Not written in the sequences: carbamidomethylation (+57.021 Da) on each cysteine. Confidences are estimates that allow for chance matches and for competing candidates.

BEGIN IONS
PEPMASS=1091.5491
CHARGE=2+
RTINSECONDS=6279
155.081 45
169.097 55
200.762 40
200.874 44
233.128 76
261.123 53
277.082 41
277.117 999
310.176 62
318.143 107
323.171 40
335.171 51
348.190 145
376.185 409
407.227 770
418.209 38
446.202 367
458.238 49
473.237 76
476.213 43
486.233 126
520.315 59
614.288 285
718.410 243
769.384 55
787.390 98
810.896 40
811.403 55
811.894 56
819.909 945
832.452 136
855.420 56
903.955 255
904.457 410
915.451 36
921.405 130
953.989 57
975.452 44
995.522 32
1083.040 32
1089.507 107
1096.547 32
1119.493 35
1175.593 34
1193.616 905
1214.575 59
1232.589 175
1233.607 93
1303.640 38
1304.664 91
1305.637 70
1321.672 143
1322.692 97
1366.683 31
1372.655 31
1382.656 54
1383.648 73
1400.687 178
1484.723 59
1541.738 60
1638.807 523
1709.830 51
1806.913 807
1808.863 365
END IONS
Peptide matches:
  (ac)-AYVPAPGYQPTYNPTLPYK, firm
Cleavages seen: 14 of 18
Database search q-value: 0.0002
Order not fixed by the main ion series: A1-Y2, P10-T11, P14-T15, Y18-K19
Peak annotations: 155.081 int. PG; 169.097 int. PA; 233.128 int. PY-CO; 261.123 int. PY; 277.117 b2; 310.176 y2; 318.143 int. PGY; 323.171 int. PAPG; 348.190 a3; 376.185 b3; 407.227 y3; 446.202 int. PGYQ; 473.237 b4; 476.213 int. PTYN; 486.233 int. PAPGY; 520.315 y4; 614.288 int. PAPGYQ; 718.410 y6; 810.896 y14-H2O++; 811.403 y14-NH3++; 819.909 y14++; 832.452 y7; 855.420 y15++; 903.955 y16++; 904.457 y16++ isotope; 995.522 y8; 1083.040 parent-NH3++; 1175.593 y10-H2O; 1193.616 y10; 1321.672 y11; 1484.723 y12; 1541.738 y13; 1638.807 y14; 1709.830 y15; 1806.913 y16

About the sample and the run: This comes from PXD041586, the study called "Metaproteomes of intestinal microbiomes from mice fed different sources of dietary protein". Recorded for this sample: strain: C57BL/6J; material: feces; treatment: 20% casein protein diet. Protein cleavage by trypsin. Acquired on Q Exactive HF with HCD.